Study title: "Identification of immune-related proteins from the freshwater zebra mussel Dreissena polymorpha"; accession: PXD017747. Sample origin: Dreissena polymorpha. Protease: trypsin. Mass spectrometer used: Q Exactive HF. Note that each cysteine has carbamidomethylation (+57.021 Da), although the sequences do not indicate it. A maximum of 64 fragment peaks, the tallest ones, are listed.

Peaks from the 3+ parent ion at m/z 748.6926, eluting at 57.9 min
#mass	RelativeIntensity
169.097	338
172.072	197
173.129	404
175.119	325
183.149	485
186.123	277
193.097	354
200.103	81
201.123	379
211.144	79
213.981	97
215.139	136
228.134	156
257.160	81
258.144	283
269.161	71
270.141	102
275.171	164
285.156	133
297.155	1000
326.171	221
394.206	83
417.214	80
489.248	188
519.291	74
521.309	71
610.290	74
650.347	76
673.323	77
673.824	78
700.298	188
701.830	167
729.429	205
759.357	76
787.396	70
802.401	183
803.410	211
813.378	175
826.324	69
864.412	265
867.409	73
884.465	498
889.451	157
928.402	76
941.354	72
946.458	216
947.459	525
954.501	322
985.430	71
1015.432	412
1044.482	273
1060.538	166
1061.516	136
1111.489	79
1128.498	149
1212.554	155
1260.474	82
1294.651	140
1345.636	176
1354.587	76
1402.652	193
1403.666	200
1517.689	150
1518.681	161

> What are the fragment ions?
275.171,y2 +QK
521.309,y4 +FV
650.347,y5 +E
787.396,y6 +H
394.206,y6(2+)
884.465,y7 +P
1044.482,y8 +C
1345.636,y11 +PGF
673.323,y11(2+)
1402.652,y12 +G
701.830,y12(2+)
1517.689,y13 +D
759.357,y13(2+)
864.412,y15(2+) +PI
985.430,b18(2+)
257.160,y2-H2O
258.144,y2-NH3
193.097,a2
297.155,PAQ internal
326.171,PID internal
673.824,y11(2+) iso1
1403.666,y12 iso1
1518.681,y13 iso1

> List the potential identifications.
GYPAQPIDGPGFCPHEFVQK (confident, 99%)

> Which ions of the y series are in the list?
y2, y4, y5, y6, y7, y8, y11, y12, y13 and y15.